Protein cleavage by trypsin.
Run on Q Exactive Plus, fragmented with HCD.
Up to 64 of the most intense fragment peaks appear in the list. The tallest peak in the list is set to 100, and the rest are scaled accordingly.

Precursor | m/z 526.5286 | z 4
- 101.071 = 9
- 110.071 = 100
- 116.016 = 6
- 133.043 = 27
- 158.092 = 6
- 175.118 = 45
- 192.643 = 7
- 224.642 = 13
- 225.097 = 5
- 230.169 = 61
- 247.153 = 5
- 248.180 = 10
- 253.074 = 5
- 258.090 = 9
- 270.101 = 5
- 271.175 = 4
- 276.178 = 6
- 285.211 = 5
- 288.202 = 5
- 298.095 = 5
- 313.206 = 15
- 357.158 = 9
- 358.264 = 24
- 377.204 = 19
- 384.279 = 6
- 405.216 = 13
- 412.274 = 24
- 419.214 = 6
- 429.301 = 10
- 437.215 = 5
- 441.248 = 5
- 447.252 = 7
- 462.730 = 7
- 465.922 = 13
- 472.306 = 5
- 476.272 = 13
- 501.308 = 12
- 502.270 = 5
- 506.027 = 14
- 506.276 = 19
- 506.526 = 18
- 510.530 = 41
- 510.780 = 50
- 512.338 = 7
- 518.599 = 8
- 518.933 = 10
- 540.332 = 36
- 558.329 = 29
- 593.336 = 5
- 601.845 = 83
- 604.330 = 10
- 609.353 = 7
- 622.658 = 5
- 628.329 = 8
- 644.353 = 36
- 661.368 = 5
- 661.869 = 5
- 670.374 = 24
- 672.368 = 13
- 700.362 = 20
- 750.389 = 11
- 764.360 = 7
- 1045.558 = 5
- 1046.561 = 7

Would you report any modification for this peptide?
Yes, the peptide is modified: a TMT 6/10/11-plex tag on the N-terminus, oxidation on M1, carbamidomethylation on C4, a TMT 6/10/11-plex tag on K8 and carbamidomethylation on C10.

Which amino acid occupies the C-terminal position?
The residue is arginine (R).

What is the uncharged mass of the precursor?
Multiplying (m/z − 1.00728) by 4 gives a neutral mass of 2102.085 Da.

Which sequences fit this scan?
(+229.16)-M(+15.99)VQC(+57.02)HSNK(+229.16)PC(+57.02)VIR - 99%

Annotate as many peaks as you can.
101.071 imm. Q; 110.071 imm. H; 133.043 imm. C(cam); 158.092 y1-NH3; 175.118 y1; 225.097 internal HS; 230.169 intact tag; 258.090 internal PC(+57.02); 270.101 internal C(+57.02)H-CO; 271.175 y2-NH3; 288.202 y2; 298.095 internal C(+57.02)H; 357.158 internal PC(+57.02)V; 377.204 b1; 412.274 b2-CH4SO; 447.252 y9+++; 472.306 internal NK(+229.16); 476.272 b2; 501.308 y6++; 510.530 p-CH4SO++++; 510.780 p-CH4SO++++ 13C; 540.332 b3-CH4SO; 558.329 y7++; 593.336 y8-NH3++; 601.845 y8++; 604.330 b3; 644.353 y5; 661.368 y9-H2O++; 661.869 y9-H2O++ 13C; 670.374 y9++; 700.362 b4-CH4SO; 750.389 y10++; 764.360 b4

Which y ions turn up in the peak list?
y1, y2, y5, y6, y7, y8, y9 and y10.